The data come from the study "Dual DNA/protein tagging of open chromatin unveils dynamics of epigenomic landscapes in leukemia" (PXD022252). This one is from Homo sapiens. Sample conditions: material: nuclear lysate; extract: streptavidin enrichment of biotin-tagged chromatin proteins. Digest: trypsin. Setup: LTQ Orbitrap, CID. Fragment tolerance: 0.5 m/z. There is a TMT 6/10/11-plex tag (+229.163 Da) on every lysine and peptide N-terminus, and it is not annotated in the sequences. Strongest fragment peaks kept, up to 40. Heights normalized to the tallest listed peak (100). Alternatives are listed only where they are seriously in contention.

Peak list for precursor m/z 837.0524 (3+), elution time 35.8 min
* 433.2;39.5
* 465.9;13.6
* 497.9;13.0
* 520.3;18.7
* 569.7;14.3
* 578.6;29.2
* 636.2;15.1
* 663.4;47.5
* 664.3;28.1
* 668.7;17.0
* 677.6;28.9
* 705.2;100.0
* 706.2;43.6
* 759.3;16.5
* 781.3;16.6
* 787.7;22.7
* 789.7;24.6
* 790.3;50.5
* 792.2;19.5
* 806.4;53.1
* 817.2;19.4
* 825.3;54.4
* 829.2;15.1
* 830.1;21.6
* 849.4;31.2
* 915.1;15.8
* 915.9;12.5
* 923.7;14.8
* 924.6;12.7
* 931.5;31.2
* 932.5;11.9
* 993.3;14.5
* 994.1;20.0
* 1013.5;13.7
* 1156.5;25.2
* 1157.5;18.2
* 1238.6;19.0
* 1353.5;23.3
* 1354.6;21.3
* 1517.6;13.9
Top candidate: NDMDEPPPLDYGSGEDDGK
Confidence: 99%
Mods: only the fixed ones; Chemical formula: C100[13C]8H163N23[15N]2O41S; Precursor mass error: -0.6 ppm; Explained intensity: 66%; Backbone bonds with an ion: 10 of 18; From protein: Chromodomain-helicase-DNA-binding protein 3 (CHD3, Q12873); Protein positions: 585-603; Organism: Homo sapiens; Observed mass: 2508.135 Da
Matched peaks:
433.2	y2 +GK
663.4	y4 +DD
792.2	y5 +E
849.4	y6 +G
993.3	y8 +GS
1156.5	y9 +Y
578.6	y9 2+
636.2	y10 2+ +D
790.3	y13 2+ +PPL
705.2	b4
931.5	b6 +EP
1238.6	b9 +PPL
1353.5	b10 +D
677.6	b10 2+
759.3	b11 2+ +Y
787.7	b12 2+ +G
923.7	b15 2+ +SGE
569.7	y9-H2O 2+
915.1	b15-H2O 2+
781.3	y13-NH3 2+ or y13-H2O 2+
706.2	b4 isotope
932.5	b6 isotope
1157.5	y9 isotope
1354.6	b10 isotope